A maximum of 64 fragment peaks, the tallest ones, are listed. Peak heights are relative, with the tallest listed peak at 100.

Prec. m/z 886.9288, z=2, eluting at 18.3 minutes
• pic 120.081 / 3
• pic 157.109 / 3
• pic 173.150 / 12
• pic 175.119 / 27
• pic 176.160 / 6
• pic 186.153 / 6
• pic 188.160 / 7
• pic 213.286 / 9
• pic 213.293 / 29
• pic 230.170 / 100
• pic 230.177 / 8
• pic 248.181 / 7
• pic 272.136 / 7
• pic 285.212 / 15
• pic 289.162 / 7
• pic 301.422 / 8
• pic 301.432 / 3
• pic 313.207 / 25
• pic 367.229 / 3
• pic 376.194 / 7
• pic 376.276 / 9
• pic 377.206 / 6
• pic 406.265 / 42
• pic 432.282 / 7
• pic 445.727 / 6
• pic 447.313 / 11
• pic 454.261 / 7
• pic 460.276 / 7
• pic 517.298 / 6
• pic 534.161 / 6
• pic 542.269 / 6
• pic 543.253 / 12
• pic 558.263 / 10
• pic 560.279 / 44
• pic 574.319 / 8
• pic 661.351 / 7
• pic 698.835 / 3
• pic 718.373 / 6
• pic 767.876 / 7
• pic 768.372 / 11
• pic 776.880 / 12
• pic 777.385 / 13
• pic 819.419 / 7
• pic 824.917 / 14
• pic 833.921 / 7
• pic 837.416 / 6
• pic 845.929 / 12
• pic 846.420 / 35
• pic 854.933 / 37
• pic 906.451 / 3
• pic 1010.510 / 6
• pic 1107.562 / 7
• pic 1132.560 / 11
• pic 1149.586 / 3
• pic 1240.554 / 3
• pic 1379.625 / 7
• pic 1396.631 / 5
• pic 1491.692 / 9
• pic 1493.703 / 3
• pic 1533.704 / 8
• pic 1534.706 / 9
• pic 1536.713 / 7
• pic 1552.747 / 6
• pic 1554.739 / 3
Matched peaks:
| m/z | ion |
|---|---|
| 175.119 | y1 |
| 289.162 | y2 |
| 376.194 | y3 |
| 560.279 | y5 |
| 445.727 | y8²⁺ |
| 698.835 | y14²⁺ |
| 377.206 | b1 |
| 157.109 | y1-H2O |
| 272.136 | y2-NH3 |
| 542.269 | y5-H2O |
| 543.253 | y5-NH3 |
| 1379.625 | y14-NH3 |
| 460.276 | b2-CH4SO |
| 517.298 | b3-CH4SO |
| 574.319 | b4-CH4SO |
| 661.351 | b5-CH4SO |
| 718.373 | b6-CH4SO |
| 819.419 | b7-CH4SO |
| 906.451 | b8-CH4SO |
| 1149.586 | b10-CH4SO |
| 854.933 | parent-CH4SO²⁺ |
| 120.081 | imm F |
| 230.170 | cleaved tag |
Best candidate: [TMT6plex]-M[Oxidation]FGGSGTSSRPSSNR (very likely)
Modified residues: a TMT 6/10/11-plex tag on the N-terminus and oxidation on M1 | Formula: C68[13C]4H118N23[15N]O26S | Precursor mass error: -2.5 ppm | Share of listed intensity explained: 43% | Cleavages seen: 6 of 14 | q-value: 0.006 | Source protein: Vimentin (Vim, P20152) | Residues: 14-28 | Order taken from the database: F2-T7, S8-R10, P11-S12

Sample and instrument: The sample is from Mus musculus. Sample conditions: run type: fraction series; material: hippocampus; time: 12 months of age; extract: RIPA-insoluble fraction (8 M urea, 2% SDS); tmt mix: wild type and N40K transgenic; fraction: 15. The digestion used trypsin. Tandem mass spectra were obtained on Q Exactive HF by means of HCD fragmentation.